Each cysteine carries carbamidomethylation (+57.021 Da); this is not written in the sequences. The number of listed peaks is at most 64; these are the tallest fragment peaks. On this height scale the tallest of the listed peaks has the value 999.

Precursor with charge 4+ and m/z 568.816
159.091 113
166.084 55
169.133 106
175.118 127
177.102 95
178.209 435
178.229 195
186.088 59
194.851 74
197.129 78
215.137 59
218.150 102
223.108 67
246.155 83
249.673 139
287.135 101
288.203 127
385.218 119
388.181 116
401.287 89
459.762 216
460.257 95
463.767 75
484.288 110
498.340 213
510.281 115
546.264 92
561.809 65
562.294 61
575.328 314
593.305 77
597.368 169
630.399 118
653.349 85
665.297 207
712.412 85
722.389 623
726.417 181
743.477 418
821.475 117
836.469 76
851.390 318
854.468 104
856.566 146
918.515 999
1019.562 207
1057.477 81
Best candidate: AAK[GG]VLEQLTGQTPVFSK[GG]AR
Estimated confidence: 90%
PTMs: a diglycine remnant of ubiquitin on K3 and a diglycine remnant of ubiquitin on K17
Matched intensity: 54%
Bonds covered: 13 of 18
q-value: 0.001
Taxon: Homo sapiens
Precursor neutral mass: 2271.235 Da
Residues whose order the peaks leave open: A1-K3, T9-Q11, S16-K17
Fragment annotation:
mz,ion
169.133,internal PV-CO
175.118,y1
186.088,internal GQ
197.129,internal PV
215.137,internal LT
246.155,y2
287.135,internal TGQ
385.218,b3
388.181,internal TGQT
459.762,y7++
484.288,b4
510.281,y8++
575.328,y4
597.368,b5
653.349,y11++
722.389,y5
726.417,b6
821.475,y6
836.469,b7-H2O
854.468,b7
918.515,y7
1019.562,y8

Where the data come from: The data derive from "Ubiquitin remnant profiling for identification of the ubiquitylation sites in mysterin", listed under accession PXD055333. The sample analysed here came from Homo sapiens. Conditions of this sample: strain: HEK293T; material: cells; genotype: mysterin RZ finger mutant (H4509A) overexpression; extract: K-ε-GG ubiquitin remnant peptide enrichment. The protease used was trypsin. The fragmentation method was HCD, and the measurements were made on Orbitrap Fusion Lumos.